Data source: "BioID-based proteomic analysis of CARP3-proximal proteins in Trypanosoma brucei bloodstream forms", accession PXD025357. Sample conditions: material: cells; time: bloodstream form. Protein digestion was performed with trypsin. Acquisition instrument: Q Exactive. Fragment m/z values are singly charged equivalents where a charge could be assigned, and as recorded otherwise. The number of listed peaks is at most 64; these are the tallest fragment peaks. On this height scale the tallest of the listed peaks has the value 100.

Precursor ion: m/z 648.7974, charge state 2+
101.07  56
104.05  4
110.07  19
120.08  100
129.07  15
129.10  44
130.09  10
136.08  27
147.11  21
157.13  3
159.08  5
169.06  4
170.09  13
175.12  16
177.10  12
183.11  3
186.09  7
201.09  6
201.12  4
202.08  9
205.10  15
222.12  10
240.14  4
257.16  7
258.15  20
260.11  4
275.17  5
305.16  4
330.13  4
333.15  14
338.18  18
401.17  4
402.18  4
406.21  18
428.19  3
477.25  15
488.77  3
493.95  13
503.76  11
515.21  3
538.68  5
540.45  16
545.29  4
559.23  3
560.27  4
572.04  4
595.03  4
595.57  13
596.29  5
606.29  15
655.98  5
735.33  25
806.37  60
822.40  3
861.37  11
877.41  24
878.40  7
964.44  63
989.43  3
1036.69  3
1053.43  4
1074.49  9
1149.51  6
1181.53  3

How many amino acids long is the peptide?
12 residues long.

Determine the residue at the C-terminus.
Lysine [K].

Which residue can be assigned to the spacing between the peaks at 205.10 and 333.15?
Measured gap 128.05 versus residue mass 128.06: a match to glutamine (Q).

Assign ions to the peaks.
101.07  Imm-Q
104.05  Imm-M
120.08  Imm-F
129.10  y1-18
130.09  y1-17
147.11  y1
159.08  internal-SA
177.10  a2
186.09  internal-GQ
201.09  internal-AE
205.10  b2
257.16  y2-18
258.15  y2-17
260.11  internal-MQ
275.17  y2
305.16  a3
330.13  internal-AEE
333.15  b3
401.17  internal-AAEE
402.18  b4-18
406.21  y3
477.25  y4
606.29  y5
735.33  y6
806.37  y7
877.41  y8
964.44  y9
1074.49  y10-18

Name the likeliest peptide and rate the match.
FGQSAAEEAMQK (near certain, 99%)

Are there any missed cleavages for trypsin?
None.